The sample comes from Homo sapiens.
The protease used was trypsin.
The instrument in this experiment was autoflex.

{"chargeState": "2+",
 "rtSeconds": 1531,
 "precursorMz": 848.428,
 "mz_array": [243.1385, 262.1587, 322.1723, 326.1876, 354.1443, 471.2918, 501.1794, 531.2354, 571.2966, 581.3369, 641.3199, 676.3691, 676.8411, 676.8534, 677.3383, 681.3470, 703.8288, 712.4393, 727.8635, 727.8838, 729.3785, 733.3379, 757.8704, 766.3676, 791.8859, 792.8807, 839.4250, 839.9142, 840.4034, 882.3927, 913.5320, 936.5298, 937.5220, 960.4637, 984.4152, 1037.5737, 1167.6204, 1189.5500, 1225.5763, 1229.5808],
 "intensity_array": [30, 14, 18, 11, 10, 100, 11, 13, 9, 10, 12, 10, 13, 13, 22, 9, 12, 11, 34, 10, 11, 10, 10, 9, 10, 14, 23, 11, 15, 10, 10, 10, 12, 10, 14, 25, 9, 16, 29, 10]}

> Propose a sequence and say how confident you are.
1. LETADETSHLQPLNK (confidence 99%)

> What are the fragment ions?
{"243.1385": "b_2", "471.2918": "y_4", "641.3199": "y_11 2+", "676.8411": "y_12 2+", "712.4393": "y_6", "766.3676": "b_14-H2O 2+", "791.8859": "y_14 2+", "839.4250": "precursor-H2O 2+", "839.9142": "precursor-NH3 2+", "936.5298": "y_8", "984.4152": "b_9", "1037.5737": "y_9", "1225.5763": "b_11"}